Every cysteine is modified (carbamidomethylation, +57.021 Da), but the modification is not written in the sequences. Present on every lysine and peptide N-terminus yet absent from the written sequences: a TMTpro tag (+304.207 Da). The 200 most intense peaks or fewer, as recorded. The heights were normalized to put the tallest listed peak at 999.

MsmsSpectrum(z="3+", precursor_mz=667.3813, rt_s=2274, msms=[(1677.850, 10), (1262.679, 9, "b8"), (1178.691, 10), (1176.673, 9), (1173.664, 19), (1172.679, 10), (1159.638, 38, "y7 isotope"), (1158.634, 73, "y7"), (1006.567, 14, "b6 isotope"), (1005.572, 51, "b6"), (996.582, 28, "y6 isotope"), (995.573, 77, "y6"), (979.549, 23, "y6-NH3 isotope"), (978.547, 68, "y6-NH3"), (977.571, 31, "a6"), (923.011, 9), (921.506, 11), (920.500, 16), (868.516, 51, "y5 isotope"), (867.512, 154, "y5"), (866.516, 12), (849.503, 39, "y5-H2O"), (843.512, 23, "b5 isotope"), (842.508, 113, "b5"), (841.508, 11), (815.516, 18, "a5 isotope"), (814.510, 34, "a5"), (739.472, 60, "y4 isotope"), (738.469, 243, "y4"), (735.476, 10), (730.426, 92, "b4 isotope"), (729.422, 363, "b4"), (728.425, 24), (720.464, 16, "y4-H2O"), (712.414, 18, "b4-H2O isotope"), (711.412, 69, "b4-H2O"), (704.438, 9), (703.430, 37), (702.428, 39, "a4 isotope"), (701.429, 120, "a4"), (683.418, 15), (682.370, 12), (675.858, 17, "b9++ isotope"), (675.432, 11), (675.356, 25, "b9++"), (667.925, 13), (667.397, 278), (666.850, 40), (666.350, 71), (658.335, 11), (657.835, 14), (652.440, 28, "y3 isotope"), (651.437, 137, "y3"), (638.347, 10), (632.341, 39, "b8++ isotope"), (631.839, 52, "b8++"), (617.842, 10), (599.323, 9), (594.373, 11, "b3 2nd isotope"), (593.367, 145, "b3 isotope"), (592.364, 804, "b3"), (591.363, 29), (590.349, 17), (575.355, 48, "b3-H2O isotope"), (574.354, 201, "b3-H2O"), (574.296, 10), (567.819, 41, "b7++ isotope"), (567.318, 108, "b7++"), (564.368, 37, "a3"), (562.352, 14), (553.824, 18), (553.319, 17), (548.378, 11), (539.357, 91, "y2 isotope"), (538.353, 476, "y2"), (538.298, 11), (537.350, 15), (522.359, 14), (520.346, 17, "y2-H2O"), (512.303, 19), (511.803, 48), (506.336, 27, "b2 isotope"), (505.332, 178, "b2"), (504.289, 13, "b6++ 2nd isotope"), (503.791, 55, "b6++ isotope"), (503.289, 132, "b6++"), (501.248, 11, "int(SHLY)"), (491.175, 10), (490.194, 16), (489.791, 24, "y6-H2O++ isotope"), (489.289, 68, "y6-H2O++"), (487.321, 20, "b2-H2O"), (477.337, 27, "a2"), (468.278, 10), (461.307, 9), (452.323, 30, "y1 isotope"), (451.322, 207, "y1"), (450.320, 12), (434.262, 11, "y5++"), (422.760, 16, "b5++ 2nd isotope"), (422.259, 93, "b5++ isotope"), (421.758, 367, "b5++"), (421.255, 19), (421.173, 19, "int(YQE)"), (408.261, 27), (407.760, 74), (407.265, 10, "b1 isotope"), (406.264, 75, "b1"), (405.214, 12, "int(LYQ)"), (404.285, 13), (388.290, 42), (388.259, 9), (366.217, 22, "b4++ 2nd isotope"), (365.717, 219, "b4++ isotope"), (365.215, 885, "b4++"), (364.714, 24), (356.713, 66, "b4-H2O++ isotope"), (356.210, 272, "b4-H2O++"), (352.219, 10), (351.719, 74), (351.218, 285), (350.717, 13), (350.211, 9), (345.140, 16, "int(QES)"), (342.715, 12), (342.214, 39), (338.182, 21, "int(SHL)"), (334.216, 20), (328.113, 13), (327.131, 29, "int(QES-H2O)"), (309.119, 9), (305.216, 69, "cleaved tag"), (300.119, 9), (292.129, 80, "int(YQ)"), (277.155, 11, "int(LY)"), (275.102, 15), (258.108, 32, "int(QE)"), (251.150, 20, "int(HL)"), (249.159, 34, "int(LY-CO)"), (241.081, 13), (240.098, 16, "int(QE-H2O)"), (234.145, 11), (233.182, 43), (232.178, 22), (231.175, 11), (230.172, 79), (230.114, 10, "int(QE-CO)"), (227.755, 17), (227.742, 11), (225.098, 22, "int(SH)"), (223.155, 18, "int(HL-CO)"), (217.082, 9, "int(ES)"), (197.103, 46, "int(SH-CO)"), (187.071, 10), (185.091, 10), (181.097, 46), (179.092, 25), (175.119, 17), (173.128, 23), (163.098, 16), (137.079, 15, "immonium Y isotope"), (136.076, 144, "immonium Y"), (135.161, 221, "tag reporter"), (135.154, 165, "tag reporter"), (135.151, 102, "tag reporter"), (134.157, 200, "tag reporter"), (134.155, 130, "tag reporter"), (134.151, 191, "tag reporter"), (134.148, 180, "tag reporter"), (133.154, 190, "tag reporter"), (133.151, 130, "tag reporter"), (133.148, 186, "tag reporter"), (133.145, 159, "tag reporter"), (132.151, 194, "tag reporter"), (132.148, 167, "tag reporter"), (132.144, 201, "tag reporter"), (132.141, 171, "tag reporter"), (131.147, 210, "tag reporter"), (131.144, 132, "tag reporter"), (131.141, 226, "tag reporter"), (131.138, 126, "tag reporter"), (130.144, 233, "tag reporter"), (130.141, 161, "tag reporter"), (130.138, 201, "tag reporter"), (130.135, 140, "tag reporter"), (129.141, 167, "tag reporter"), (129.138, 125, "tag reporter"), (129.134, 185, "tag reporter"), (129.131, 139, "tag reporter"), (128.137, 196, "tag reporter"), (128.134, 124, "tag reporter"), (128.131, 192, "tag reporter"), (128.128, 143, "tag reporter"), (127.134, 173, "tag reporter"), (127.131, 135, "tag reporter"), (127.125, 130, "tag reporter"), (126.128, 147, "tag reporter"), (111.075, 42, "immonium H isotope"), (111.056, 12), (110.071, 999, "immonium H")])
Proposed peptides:
* TVSHLYQESISK (99%)
Chemical formula: C77[13C]14H148N18[15N]4O27
Theoretical neutral mass: 1999.1235 Da
Error: -0.7 ppm
Matched intensity: 88%
Cleavages seen: 11 of 11
Taxon: Homo sapiens

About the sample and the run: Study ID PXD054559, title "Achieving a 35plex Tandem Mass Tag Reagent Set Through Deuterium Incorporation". Organism: Homo sapiens. Sample details: material: cells. Enzyme used for proteolysis: trypsin. The fragmentation method was HCD.